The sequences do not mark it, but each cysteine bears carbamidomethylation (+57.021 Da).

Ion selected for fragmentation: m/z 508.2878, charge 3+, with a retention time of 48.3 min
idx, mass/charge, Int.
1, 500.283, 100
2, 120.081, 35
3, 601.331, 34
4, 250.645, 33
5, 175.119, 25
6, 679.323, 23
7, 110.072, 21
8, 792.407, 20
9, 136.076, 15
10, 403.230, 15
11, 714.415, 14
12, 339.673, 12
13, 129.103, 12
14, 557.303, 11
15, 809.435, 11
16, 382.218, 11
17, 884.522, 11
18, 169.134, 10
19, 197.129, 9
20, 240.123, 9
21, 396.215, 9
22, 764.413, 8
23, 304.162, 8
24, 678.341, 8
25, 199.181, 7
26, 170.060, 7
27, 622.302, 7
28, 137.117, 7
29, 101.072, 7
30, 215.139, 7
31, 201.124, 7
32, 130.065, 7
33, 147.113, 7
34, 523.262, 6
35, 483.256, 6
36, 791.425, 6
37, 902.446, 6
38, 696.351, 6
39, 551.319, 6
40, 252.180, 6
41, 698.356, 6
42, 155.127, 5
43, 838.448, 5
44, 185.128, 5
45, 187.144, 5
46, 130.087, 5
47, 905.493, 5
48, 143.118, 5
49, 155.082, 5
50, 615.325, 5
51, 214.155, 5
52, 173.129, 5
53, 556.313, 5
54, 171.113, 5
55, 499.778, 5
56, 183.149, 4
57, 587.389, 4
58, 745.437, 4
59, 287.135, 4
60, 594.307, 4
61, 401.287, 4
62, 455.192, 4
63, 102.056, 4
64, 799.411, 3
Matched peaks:
175.12  y1 +R
304.16  y2 +E
403.23  y3 +V
500.28  y4 +P
250.65  y4^2
601.33  y5 +T
714.42  y6 +L
884.52  y8 +GL
696.35  b6
809.44  b7 +L
287.14  y2-NH3
483.26  y4-NH3
622.30  b5-NH3
678.34  b6-H2O
679.32  b6-NH3
339.67  b6-H2O^2
745.44  b7-CH4SO
791.43  b7-H2O
792.41  b7-NH3
396.22  b7-H2O^2
905.49  b8-NH3
101.07  a1
214.16  a2
143.12  int. LG-CO
169.13  int. PV-CO
171.11  int. LG
187.14  int. LT-CO
197.13  int. PV
215.14  int. LT
102.06  imm. E
110.07  imm. H
Hits:
1) QLM(ox)HLGLLTPVER 99%
Modifications: oxidation on M3
Elemental formula: C67H115N19O19S
Bonds covered: 8 of 12
Species: Homo sapiens
Residues the ladder does not order: Q1-L5

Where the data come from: This one is from Homo sapiens. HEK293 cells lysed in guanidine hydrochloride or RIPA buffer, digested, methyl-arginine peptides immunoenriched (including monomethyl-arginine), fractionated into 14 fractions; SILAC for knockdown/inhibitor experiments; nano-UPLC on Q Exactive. Sample details: strain: HEK293; material: cells; method: SILAC labelling; fraction: 01. The protease here was trypsin. Fragmentation was done with HCD.